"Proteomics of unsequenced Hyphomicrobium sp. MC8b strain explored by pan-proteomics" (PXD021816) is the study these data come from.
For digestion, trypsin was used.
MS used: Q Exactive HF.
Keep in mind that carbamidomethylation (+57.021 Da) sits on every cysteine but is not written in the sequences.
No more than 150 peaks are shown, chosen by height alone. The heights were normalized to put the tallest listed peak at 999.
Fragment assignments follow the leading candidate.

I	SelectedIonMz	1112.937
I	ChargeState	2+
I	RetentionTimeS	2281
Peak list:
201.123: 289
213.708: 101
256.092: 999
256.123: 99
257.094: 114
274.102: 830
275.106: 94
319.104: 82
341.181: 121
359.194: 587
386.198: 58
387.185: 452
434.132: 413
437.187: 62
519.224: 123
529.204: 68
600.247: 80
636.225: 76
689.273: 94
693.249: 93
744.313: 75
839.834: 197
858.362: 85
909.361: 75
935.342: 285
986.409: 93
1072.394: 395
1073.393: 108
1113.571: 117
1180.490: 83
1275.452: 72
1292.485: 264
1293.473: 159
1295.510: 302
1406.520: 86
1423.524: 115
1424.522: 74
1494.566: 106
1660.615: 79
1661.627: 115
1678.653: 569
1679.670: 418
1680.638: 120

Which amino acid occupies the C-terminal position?
Aspartate (D).

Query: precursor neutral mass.
2223.859 Da, calculated as (m/z − 1.00728) × 2.

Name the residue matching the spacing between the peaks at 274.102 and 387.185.
Difference 113.083, in line with leucine or isoleucine (L/I) (residue mass 113.084).

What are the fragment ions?
636.225 [y5]; 693.249 [y6]; 935.342 [y8]; 1072.394 [y9]; 1292.485 [y11]; 1423.524 [y12]; 1494.566 [y13]; 1678.653 [y15]; 839.834 [y15++]; 274.102 [b3]; 387.185 [b4]; 1275.452 [y11-NH3]; 1406.520 [y12-NH3]; 1660.615 [y15-H2O]; 1661.627 [y15-NH3]; 256.092 [b3-H2O]; 529.204 [b5-H2O]; 359.194 [a4]; 437.187 [internal HNQG]; 257.094 [b3-H2O iso1]; 275.106 [b3 iso1]; 1073.393 [y9 iso1]; 1424.522 [y12 iso1]; 1679.670 [y15 iso1]

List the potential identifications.
GTDICPSAMGYHNQGHDSYD
Conf.: 0.99

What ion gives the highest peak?
The peak at m/z 256.092 comes from b3-H2O, that is, the first 3 residues (GTD), charge 1+ after loss of water.

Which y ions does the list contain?
y5, y6, y8, y9, y11, y12, y13 and y15.

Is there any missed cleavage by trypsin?
No.

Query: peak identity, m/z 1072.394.
The signal at m/z 1072.394 is annotated y9: the last 9 residues (HNQGHDSYD), charge 1+.